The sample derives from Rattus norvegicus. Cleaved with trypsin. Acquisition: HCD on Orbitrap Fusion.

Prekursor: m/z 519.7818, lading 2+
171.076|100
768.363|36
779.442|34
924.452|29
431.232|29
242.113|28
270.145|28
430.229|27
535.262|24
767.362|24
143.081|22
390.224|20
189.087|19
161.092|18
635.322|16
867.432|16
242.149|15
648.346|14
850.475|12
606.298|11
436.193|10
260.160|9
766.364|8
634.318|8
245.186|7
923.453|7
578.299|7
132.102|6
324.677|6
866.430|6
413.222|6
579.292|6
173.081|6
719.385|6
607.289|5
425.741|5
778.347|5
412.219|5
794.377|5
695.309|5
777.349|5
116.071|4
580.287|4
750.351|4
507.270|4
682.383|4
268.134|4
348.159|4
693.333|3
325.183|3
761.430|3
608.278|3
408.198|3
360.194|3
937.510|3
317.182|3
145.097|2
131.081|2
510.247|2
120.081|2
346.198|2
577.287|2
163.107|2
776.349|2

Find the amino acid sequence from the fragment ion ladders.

Taking the precursor at m/z 519.7818 with its charge of 2+, we get a neutral mass of 1037.549 Da.

y series, C-terminal end first, starting from the mass of water plus a proton (19.018):
y1 132.102: +113.084 = L/I
y2 245.186: +113.084 = L/I
y? 682.383: +437.197 = residues not identified by this step
y? 779.442: +97.059 = P
y? 850.475: +71.033 = A
y? 937.510: +87.035 = S
Whole peptide (MH+) minus the last y ion: 101.05 = T

b series (read from the N-terminus; start 1.007, a proton):
b2 189.087: +188.080 = a gap that may be G + M, or S + T (this step gives no order)
b? 695.309: +506.222 = residues not identified by this step
b? 794.377: +99.068 = V
MH+ - H2O - last b ion: 226.17 = possibly L/I + L/I

Across the two ladders, b 695.309 to the complement of y 682.383: 338.13 = residues not identified by this step

These singly charged ions give only part of the sequence: TSAP<gap 338.13>VLL. L is written for L/I.

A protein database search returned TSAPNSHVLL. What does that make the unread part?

NSH weighs 338.134, for the gap of 338.13.
The peptide's calculated mass is 1037.551 Da.

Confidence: high
Assignments: 132.102 [y1 +L], 245.186 [y2 +L], 682.383 [y6], 779.442 [y7 +P], 390.224 [y7^2], 850.475 [y8 +A], 425.741 [y8^2], 937.510 [y9 +S], 189.087 [b2 +TS], 695.309 [b7], 348.159 [b7^2], 794.377 [b8 +V], 761.430 [y7-H2O], 171.076 [b2-H2O], 242.113 [b3-H2O], 777.349 [b8-NH3], 161.092 [a2], 436.193 [int(PNSH)], 535.262 [int(PNSHV)], 648.346 [int(PNSHVL)]